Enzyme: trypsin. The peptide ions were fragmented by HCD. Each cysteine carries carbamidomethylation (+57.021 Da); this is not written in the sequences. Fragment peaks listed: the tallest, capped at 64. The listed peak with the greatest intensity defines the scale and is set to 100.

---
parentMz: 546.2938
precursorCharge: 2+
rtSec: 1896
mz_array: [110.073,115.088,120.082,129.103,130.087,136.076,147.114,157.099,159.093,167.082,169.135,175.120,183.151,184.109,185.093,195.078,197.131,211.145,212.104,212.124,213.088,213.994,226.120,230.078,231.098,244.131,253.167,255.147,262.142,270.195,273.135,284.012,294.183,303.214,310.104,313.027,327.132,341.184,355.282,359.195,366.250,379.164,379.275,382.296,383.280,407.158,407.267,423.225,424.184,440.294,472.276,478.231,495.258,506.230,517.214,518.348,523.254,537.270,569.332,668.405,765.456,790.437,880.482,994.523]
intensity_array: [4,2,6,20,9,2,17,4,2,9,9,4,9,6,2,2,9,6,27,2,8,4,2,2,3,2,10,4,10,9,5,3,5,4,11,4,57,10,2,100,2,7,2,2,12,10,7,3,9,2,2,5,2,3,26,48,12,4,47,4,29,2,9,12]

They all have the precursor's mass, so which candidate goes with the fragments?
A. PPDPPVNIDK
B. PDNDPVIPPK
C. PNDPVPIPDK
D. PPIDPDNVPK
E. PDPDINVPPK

C

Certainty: secure, 99%
Matched peaks: 129.103 = y1-18; 130.087 = y1-17; 147.114 = y1; 169.135 = int(PV-28); 183.151 = int(PI-28); 184.109 = a2; 185.093 = int(DP-28); 195.078 = b2-17; 197.131 = int(PV); 211.145 = int(PI); 212.104 = b2; 213.088 = int(DP); 230.078 = int(ND); 244.131 = y2-18; 262.142 = y2; 294.183 = int(PVP); 310.104 = b3-17; 327.132 = b3; 341.184 = y3-18; 359.195 = y3; 407.158 = b4-17; 407.267 = int(PVPI); 423.225 = int(PIPD); 424.184 = b4; 472.276 = y4; 495.258 = a5; 506.230 = b5-17; 523.254 = b5; 569.332 = y5; 668.405 = y6; 765.456 = y7; 880.482 = y8; 994.523 = y9